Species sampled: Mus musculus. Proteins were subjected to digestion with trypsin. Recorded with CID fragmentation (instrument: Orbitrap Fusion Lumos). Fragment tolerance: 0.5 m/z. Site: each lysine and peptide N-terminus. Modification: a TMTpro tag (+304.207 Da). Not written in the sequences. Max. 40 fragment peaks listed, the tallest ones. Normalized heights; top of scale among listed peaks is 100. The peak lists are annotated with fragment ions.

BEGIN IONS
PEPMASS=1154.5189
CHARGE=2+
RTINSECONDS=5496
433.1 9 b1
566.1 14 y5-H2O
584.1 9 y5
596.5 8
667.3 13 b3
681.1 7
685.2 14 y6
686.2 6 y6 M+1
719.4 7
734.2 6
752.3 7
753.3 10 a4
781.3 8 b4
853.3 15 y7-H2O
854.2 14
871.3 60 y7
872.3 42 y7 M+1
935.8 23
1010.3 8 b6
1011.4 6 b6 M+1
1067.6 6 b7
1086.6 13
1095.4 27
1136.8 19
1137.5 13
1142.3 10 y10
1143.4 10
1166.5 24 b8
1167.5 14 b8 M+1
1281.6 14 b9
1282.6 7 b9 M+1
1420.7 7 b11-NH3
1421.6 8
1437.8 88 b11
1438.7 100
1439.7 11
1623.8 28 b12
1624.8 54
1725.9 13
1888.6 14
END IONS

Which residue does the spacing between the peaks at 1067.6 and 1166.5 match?
A residue mass of 99.1, that of valine (V), matches the observed gap of 98.9.

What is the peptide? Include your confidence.
#1 QYANDNGVDGVWTYDDAT: 0.99

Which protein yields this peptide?
Immunoglobulin G-binding protein G (spg, P06654, Streptococcus sp.), residues 328 to 345.